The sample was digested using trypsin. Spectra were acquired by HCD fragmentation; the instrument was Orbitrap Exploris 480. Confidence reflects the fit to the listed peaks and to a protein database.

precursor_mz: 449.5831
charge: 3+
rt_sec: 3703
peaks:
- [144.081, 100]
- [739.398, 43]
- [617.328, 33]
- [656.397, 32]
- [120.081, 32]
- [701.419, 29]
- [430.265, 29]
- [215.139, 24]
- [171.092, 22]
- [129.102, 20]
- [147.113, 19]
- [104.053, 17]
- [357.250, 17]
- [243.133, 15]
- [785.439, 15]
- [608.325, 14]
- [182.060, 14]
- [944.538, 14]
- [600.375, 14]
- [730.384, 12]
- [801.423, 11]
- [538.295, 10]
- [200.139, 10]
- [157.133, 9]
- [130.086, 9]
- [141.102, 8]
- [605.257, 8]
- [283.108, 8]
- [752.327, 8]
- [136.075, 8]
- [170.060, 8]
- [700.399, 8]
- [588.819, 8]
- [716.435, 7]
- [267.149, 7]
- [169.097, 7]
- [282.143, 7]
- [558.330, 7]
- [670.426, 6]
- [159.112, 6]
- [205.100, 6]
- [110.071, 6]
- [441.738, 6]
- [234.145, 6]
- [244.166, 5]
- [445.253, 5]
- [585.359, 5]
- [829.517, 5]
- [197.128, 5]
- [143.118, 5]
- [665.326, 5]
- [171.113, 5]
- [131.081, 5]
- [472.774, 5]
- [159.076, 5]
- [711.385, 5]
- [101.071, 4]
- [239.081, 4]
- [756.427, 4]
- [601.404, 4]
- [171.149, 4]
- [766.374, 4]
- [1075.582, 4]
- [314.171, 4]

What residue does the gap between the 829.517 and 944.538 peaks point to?
The spacing comes out at 115.021. That corresponds to aspartate (D), residue mass 115.027.

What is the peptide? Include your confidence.
IGTMDLDKLNVK
Estimated probability: 99%
Not ruled out: none found

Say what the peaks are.
147.113 = y1 | 601.404 = y5 | 716.435 = y6 | 829.517 = y7 | 944.538 = y8 | 472.774 = y8++ | 1075.582 = y9 | 538.295 = y9++ | 588.819 = y10++ | 617.328 = y11++ | 171.113 = b2 | 129.102 = y1-H2O | 130.086 = y1-NH3 | 608.325 = y11-H2O++ | 143.118 = a2 | 244.166 = a3 | 104.053 = imm(M)
Apparently also in the isolation window: LEAIDPLK [z=2] - 243.133 = b2 | 314.171 = b3 | 357.250 = y3 | 585.359 = y5 | 656.397 = y6 | 785.439 = y7